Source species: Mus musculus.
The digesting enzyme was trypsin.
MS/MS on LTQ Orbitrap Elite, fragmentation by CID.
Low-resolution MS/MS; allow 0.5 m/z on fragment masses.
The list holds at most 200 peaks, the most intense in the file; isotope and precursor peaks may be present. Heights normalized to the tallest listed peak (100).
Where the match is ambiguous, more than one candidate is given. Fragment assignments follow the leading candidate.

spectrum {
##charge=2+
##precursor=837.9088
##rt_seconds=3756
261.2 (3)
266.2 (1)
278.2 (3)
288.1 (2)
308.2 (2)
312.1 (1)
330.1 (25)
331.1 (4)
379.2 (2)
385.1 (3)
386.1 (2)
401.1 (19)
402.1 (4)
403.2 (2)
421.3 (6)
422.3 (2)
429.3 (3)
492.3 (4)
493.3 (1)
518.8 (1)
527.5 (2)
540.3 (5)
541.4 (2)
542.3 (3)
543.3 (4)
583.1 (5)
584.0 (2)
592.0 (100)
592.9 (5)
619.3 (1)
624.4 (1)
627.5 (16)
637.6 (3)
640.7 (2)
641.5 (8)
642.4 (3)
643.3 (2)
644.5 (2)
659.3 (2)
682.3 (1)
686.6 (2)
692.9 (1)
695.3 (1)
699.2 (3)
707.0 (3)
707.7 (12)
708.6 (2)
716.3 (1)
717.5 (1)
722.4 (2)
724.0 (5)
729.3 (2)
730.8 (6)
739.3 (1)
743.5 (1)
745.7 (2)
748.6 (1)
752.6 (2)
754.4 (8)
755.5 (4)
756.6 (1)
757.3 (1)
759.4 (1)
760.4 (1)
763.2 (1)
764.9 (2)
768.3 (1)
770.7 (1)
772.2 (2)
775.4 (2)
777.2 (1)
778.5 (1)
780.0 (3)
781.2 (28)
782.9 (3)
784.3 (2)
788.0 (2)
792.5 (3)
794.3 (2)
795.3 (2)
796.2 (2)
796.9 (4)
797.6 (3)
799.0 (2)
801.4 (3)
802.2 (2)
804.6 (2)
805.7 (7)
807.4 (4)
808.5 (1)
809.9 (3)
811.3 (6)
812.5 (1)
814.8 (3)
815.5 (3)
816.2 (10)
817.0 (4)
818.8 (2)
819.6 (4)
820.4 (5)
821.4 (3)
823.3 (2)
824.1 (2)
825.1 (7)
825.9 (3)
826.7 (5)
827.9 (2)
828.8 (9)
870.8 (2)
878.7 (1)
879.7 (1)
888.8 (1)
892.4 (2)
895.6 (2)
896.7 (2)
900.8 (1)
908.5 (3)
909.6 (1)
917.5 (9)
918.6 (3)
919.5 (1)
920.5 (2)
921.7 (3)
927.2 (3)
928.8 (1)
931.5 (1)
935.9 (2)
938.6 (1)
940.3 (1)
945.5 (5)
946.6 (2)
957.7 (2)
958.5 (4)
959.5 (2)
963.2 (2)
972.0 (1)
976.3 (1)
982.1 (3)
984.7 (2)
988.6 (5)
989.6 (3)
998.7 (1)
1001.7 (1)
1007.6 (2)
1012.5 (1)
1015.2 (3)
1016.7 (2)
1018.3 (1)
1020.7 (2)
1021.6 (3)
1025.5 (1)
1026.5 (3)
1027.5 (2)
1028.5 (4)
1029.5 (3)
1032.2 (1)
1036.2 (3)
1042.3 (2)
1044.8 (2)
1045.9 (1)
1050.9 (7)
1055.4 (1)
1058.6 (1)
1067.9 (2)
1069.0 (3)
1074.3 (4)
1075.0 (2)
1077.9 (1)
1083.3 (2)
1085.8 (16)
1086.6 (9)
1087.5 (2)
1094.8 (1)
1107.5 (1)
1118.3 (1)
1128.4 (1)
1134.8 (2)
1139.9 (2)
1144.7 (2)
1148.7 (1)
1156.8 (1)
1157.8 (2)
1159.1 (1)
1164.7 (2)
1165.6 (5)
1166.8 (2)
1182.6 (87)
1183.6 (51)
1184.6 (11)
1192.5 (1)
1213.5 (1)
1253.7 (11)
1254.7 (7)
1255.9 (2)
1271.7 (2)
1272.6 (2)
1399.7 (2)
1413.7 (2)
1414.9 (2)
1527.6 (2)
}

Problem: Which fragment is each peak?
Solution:
y4	540.3
y5	641.5
y6	754.4
y7	917.5
y8	988.6
y9	1085.8
y9^2	543.3
y10	1182.6
y10^2	592.0
y11	1253.7
y11^2	627.5
y12^2	707.7
y13^2	781.2
b11	1272.6
y10-H2O	1164.7
y10-NH3	1165.6
precursor-H2O^2	828.8
y4 iso1	541.4
y5 iso1	642.4
y6 iso1	755.5
y7 iso1	918.6
y8 iso1	989.6
y9 iso1	1086.6
y10-NH3 iso1	1166.8
y10 iso1	1183.6

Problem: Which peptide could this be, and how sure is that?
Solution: (carb)-AFC(cam)APPAYLTHQQK - high

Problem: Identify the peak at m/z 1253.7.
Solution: m/z 1253.7 is assigned as y11, that is, the last 11 residues (APPAYLTHQQK), charge 1+.